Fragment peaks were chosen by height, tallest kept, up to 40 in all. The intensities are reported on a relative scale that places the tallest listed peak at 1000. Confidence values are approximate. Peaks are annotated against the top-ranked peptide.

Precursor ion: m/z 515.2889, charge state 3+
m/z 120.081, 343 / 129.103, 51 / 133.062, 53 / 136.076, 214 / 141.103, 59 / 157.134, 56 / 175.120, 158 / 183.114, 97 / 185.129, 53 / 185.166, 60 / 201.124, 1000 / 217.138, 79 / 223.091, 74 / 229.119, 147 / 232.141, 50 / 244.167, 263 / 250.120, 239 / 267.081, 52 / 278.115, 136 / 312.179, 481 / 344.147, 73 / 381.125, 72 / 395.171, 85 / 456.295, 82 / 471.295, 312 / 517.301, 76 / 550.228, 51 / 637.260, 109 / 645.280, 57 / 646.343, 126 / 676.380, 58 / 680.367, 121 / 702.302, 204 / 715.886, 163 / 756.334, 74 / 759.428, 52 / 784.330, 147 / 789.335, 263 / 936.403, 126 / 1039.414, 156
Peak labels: 136.076 = imm(Y), 157.134 = a2+, 175.120 = y1+, 185.129 = b2+, 456.295 = y4+, 676.380 = y6+, 680.367 = y12++, 715.886 = y13++
Candidates, best first:
- IAMRPGLEGYALPR (prob. 90%)
Molecular formula: C69H114N20O18S
Monoisotopic mass: 1542.8341 Da
Mass error: +7.0 ppm
Matched intensity: 15%
Bonds covered: 5 of 13
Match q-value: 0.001
Protein's organism: Homo sapiens
Observed mass: 1542.845 Da
Specificity: one end was not made by the enzyme

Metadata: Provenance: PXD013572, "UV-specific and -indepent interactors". The sample material stems from Homo sapiens. Conditions of this sample: strain: U2OS Flp-In/T-REx; material: cells, chromatin-enriched fraction; treatment: UV-C irradiation; dose: 20 J/m2; time: 1 h after UV; medium: DMEM with 10% fetal bovine serum. Digest: trypsin. Note that the data were acquired on Q Exactive with HCD fragmentation.